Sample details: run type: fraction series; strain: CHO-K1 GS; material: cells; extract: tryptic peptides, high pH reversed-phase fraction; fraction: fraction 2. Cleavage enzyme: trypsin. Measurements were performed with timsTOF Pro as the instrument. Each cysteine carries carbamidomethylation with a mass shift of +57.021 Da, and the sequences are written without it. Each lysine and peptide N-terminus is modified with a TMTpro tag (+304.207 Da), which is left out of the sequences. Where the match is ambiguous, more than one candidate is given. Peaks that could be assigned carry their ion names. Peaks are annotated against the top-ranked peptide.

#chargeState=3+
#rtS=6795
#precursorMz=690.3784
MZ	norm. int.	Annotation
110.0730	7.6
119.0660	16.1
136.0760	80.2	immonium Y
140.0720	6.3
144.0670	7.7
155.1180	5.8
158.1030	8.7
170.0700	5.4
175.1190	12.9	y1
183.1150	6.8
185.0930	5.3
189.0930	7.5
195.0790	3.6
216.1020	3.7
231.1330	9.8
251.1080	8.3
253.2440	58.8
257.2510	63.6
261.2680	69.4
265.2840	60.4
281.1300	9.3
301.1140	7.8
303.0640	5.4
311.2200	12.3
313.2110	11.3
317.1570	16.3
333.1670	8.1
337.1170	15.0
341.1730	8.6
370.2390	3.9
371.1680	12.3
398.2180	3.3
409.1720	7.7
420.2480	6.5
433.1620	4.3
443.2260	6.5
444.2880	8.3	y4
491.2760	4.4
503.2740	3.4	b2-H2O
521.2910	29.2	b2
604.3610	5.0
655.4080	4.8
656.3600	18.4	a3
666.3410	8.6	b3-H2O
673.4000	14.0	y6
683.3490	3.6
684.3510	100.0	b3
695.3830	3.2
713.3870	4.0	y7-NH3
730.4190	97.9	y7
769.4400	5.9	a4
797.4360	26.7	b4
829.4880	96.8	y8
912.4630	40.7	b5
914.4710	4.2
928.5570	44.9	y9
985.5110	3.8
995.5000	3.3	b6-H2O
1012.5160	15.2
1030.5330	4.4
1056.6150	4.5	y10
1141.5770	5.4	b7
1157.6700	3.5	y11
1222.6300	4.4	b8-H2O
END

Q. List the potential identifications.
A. {"DTYLDTQVVGQTGVIR": "99%"}

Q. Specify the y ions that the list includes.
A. y1, y4, y6, y7, y8, y9, y10 and y11.

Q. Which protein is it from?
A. Transcription elongation factor SPT5 (Supt5h, A0A9J7GLD6), residues 987 to 1002; the same sequence is also encoded elsewhere (other genes: 2).

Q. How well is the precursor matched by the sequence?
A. The computed m/z is 690.3781; the error is therefore +0.4 ppm.